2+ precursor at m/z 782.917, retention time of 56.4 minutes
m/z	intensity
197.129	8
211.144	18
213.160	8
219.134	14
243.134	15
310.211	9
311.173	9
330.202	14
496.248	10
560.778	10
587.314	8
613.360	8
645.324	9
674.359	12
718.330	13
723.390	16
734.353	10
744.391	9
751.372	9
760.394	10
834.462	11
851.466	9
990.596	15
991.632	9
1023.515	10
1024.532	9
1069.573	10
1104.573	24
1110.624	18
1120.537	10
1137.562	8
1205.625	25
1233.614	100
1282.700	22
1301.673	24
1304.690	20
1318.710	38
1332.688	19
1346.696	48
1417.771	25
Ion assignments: [(219.13, "y2"), (211.14, "b2"), (310.21, "b3"), (587.31, "b5"), (734.35, "b6"), (496.25, "b8++"), (1104.57, "b9"), (1233.61, "b10"), (1346.70, "b11"), (723.39, "b12++"), (1282.70, "b11-CH4SO"), (1205.63, "a10"), (1318.71, "a11"), (311.17, "int. PVN")]
What it could be:
1. IPVNYM(+15.99)KELELVT [0.99]
Modified residues: oxidation on M6
Molecular formula: C71H117N15O22S
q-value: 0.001
Protein's organism: Homo sapiens

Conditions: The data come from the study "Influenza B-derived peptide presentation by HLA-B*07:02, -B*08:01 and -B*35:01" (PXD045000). The sample is from Homo sapiens. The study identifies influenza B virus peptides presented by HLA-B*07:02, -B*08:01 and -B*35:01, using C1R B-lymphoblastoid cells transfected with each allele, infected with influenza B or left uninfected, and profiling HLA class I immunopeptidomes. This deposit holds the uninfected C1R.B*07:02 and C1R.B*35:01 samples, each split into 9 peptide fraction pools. Sample conditions: strain: C1R.B*07:02; material: B-lymphoblastoid cells; genotype: transfected with HLA-B*07:02; treatment: uninfected; extract: HLA class I peptides immunopurified with W6/32 antibody; fraction: pool 5. The experiment did not involve protease digestion of the sample. Acquisition was done on Q Exactive.